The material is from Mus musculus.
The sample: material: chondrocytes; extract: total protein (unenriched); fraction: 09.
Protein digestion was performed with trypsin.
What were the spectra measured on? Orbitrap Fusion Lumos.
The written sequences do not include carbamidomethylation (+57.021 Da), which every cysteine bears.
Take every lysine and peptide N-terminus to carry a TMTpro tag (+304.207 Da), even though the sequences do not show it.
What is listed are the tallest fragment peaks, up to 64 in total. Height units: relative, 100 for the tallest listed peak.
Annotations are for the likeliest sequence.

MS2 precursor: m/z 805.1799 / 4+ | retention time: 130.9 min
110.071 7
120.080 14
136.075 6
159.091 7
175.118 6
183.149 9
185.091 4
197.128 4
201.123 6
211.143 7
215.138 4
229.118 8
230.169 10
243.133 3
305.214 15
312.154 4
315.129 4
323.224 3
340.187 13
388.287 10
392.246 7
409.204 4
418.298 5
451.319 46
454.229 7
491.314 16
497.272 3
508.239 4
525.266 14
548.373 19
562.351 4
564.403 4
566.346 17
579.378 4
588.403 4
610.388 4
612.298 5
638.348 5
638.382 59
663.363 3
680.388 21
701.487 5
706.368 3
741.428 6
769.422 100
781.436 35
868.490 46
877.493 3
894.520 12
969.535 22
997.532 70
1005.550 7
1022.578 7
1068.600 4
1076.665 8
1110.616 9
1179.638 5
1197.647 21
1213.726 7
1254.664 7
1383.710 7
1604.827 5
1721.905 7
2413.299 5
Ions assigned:
- 769.42: b4
- 997.53: b6
- 638.38: b3
- 451.32: y1
- 868.49: b5
- 781.44: y4
- 1197.65: b8
- 680.39: y3
- 566.35: y2
- 491.31: b2
- 305.21: whole tag
- 525.27: PLENA internal
- 120.08: F immonium
- 340.19: PLE internal
- 894.52: y5
- 1110.62: b7
- 183.15: PL-CO internal
- 229.12: VE internal
- 1721.91: b13
- 454.23: PLEN internal
- 211.14: PL internal
- 392.25: b1
- 1022.58: y6
- 1383.71: y9
- 1254.66: y8
- 1005.55: y6-NH3
- 741.43: a4
- 201.12: IS internal
- 1179.64: b8-H2O
- 638.35: PLENAI internal
- 315.13: ENA internal
- 197.13: LT-H2O internal
- 215.14: LT internal
- 185.09: SP internal
- 610.39: a3
- 243.13: EI internal
- 663.36: y3-NH3
- 877.49: y5-NH3
Sequence: SVFMVEISPLENAIETMQLTNDK [99%]
Molecular formula: C129[13C]14H235N29[15N]4O45S2 | Bonds covered: 17 of 22 | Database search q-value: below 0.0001 | Protein match: Dedicator of cytokinesis protein 1 (Dock1, Q8BUR4) | Location: 1481-1503 | Organism: Mus musculus | Measured neutral mass: 3216.690 Da | Order taken from the database: P9-A13, T16-M17
Further peaks fit a co-eluting peptide: LGLILFDHMVPLVEEINR (3+, m/z 804.79): y1 175.12, b3 588.40, b4 701.49, y8 969.54, y9 1068.60, b7 1076.67, b8 1213.73